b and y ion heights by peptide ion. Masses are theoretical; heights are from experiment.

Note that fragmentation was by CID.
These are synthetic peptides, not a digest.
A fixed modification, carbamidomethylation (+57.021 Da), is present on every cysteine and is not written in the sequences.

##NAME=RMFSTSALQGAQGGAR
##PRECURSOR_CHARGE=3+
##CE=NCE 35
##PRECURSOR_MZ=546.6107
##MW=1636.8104
# peak_mz,rel. int.,Ion
175.1190,38,y(1)
218.1123,1,b(3)^2
244.6324,40,y(5)^2
246.1561,59,y(2)
280.1510,21,y(6)^2
288.1489,14,b(2)
303.1775,112,y(3)
308.6617,64,y(7)^2
312.1521,7,b(5)^2
360.1990,444,y(4)
372.6910,231,y(8)^2
391.1867,168,b(7)^2
429.2330,172,y(9)^2
435.2173,38,b(3)
447.7287,999,b(8)^2
488.2576,305,y(5)
508.2676,46,y(11)^2
511.7580,544,b(9)^2
522.2493,127,b(4)
540.2687,456,b(10)^2
559.2947,173,y(6)
575.7873,352,b(11)^2
602.3074,31,y(13)^2
616.3162,975,y(7)
623.2970,54,b(5)
639.8166,573,b(12)^2
668.3273,239,b(13)^2
696.8381,159,b(14)^2
710.3290,85,b(6)
732.3566,118,b(15)^2
741.3619,21,y(15)^2
744.3748,380,y(8)
781.3661,412,b(7)
857.4588,28,y(9)
894.4502,159,b(8)
928.4959,2,y(10)
1015.5280,1,y(11)
1022.5088,47,b(9)
1079.5303,9,b(10)
1150.5674,14,b(11)

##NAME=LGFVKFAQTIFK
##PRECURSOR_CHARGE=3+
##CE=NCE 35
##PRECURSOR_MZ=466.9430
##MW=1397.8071
# peak_mz,rel. int.,Ion
147.1128,6,y(1)
171.1128,71,b(2)
254.6601,5,y(4)^2
273.1759,18,b(5)^2
294.1812,11,y(2)
318.1812,41,b(3)
354.2080,3,y(6)^2
382.2287,9,b(7)^2
407.2653,17,y(3)
417.2496,22,b(4)
427.7422,17,y(7)^2
446.2580,10,b(8)^2
491.7896,92,y(8)^2
496.7818,3,b(9)^2
508.3130,60,y(4)
541.3239,230,y(9)^2
545.3446,7,b(5)
553.3239,5,b(10)^2
626.8581,5,b(11)^2
636.3715,29,y(5)
643.3688,999,y(11)^2
692.4130,3,b(6)
707.4086,8,y(6)
763.4501,16,b(7)
854.4771,21,y(7)
891.5087,5,b(8)
982.5720,2,y(8)
992.5564,3,b(9)
1105.6405,1,b(10)

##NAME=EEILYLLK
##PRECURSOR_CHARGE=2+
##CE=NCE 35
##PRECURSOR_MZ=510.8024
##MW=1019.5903
# peak_mz,rel. int.,Ion
147.1128,12,y(1)
259.0925,24,b(2)
260.1969,115,y(2)
372.1765,10,b(3)
373.2809,999,y(3)
381.7598,97,y(6)^2
446.2811,1,y(7)^2
485.2606,7,b(4)
536.3442,763,y(4)
648.3239,6,b(5)
649.4283,276,y(5)
761.4080,6,b(6)
762.5124,113,y(6)
874.4921,8,b(7)
891.5550,1,y(7)

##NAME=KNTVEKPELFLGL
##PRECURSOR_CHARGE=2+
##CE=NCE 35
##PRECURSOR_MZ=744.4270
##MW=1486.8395
# peak_mz,rel. int.,Ion
243.1452,68,b(2)
302.2074,71,y(3)
344.1928,28,b(3)
399.2294,7,b(7)^2
443.2613,99,b(4)
449.2758,58,y(4)
463.7507,23,b(8)^2
520.2928,81,b(9)^2
523.3000,14,y(9)^2
562.3599,49,y(5)
572.3038,404,b(5)
593.8270,238,b(10)^2
650.3690,999,b(11)^2
678.8797,687,b(12)^2
680.3796,69,y(12)^2
691.4025,36,y(6)
700.3988,485,b(6)
788.4553,357,y(7)
797.4516,24,b(7)
916.5502,218,y(8)
926.4942,131,b(8)
1039.5782,262,b(9)
1045.5928,212,y(9)
1144.6613,101,y(10)
1186.6466,213,b(10)
1245.7089,139,y(11)
1299.7307,14,b(11)
1356.7522,10,b(12)
1359.7518,316,y(12)

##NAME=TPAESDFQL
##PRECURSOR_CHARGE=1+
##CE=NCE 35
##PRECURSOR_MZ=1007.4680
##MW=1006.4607
# peak_mz,rel. int.,Ion
399.1874,96,b(4)
407.2289,10,y(3)
486.2195,81,b(5)
522.2559,20,y(4)
601.2464,413,b(6)
609.2878,46,y(5)
738.3304,84,y(6)
748.3148,426,b(7)
809.3676,82,y(7)
876.3734,999,b(8)
906.4203,78,y(8)

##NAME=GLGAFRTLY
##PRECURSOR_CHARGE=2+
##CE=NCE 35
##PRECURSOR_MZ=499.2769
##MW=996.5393
# peak_mz,rel. int.,Ion
171.1128,146,b(2)
182.0812,441,y(1)
228.1343,114,b(3)
295.1652,53,y(2)
299.1714,218,b(4)
301.6741,1,b(6)^2
350.1949,9,y(5)^2
352.1979,18,b(7)^2
385.7134,50,y(6)^2
396.2129,36,y(3)
408.7400,467,b(8)^2
414.2242,235,y(7)^2
446.2398,95,b(5)
470.7662,27,y(8)^2
552.3140,188,y(4)
602.3409,117,b(6)
699.3824,690,y(5)
703.3886,103,b(7)
770.4196,94,y(6)
816.4727,999,b(8)
827.4410,685,y(7)

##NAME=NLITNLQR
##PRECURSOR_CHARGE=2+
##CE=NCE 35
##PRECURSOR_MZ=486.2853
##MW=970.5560
# peak_mz,rel. int.,Ion
175.1190,58,y(1)
228.1343,365,b(2)
303.1775,92,y(2)
316.1797,2,y(5)^2
341.2183,530,b(3)
372.7218,50,y(6)^2
416.2616,58,y(3)
429.2638,47,y(7)^2
442.2660,80,b(4)
530.3045,105,y(4)
556.3090,16,b(5)
631.3522,990,y(5)
669.3930,52,b(6)
744.4363,999,y(6)
797.4516,54,b(7)
857.5203,4,y(7)

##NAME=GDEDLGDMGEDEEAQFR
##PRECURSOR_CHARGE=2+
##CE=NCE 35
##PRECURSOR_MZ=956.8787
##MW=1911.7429
# peak_mz,rel. int.,Ion
302.0983,7,b(3)
322.1874,111,y(2)
417.1252,49,b(4)
450.2459,193,y(3)
512.2225,69,y(8)^2
521.2831,272,y(4)
530.2093,211,b(5)
540.7333,2,y(9)^2
587.2308,57,b(6)
606.2535,6,y(10)^2
650.3256,215,y(5)
663.7670,1,y(11)^2
692.2777,19,y(12)^2
702.2577,206,b(7)
748.8198,192,y(13)^2
779.3682,183,y(6)
806.3332,116,y(14)^2
833.2982,417,b(8)
870.8545,112,y(15)^2
890.3196,109,b(9)
894.3952,414,y(7)
928.3680,10,y(16)^2
1019.3622,168,b(10)
1023.4378,172,y(8)
1080.4592,999,y(9)
1134.3892,96,b(11)
1211.4998,494,y(10)
1263.4318,91,b(12)
1326.5266,231,y(11)
1383.5481,759,y(12)
1392.4744,158,b(13)
1463.5115,133,b(14)
1496.6322,64,y(13)
1591.5701,140,b(15)
1611.6592,15,y(14)
1738.6384,64,b(16)
1740.7018,27,y(15)